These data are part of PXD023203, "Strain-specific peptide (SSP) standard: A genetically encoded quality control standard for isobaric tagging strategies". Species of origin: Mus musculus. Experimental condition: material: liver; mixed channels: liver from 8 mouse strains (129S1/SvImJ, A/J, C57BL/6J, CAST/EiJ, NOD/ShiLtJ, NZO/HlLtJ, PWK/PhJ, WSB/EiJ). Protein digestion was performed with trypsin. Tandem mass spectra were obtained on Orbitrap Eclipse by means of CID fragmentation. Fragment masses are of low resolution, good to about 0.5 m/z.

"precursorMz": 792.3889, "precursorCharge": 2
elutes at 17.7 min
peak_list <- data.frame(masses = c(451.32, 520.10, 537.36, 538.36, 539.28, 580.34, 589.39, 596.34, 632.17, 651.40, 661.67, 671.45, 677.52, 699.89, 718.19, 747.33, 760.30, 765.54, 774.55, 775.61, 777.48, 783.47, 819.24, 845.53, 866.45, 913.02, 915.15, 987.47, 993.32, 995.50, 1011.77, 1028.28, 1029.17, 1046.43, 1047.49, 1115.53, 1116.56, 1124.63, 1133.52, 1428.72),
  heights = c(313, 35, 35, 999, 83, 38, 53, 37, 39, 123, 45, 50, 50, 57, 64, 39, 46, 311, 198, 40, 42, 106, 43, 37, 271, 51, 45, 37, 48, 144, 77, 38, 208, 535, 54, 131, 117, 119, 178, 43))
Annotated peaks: y1 +K[TMTpro] at 451.32 | y2 +S at 538.36 | y3 +L at 651.40 | y4 +N at 765.54 | y5 +T at 866.45 | y6 +E at 995.50 | y7 +E at 1124.63 | b6 at 589.39 | b7 +E at 718.19 | b8 +T at 819.24 | b10 +NL at 1046.43 | b11 +S at 1133.52 | y4-H2O at 747.33 | b10-H2O at 1028.28 | b11-H2O at 1115.53 | prec-H2O^2+ at 783.47 | y2 iso1 at 539.28 | b10 iso1 at 1047.49 | b11-H2O iso1 at 1116.56
Suggested sequence: DGASEEETNLSK[TMTpro] - high, 99%
PTMs: a TMTpro tag on K12
Chemical formula: C58[13C]7H107N15[15N]2O28
Theoretical neutral mass: 1582.7647 Da
Mass error: -0.9 ppm
Backbone bonds with an ion: 7 of 11
Protein match: Carboxylesterase 1D (Ces1d, Q8VCT4)
Protein's organism: Mus musculus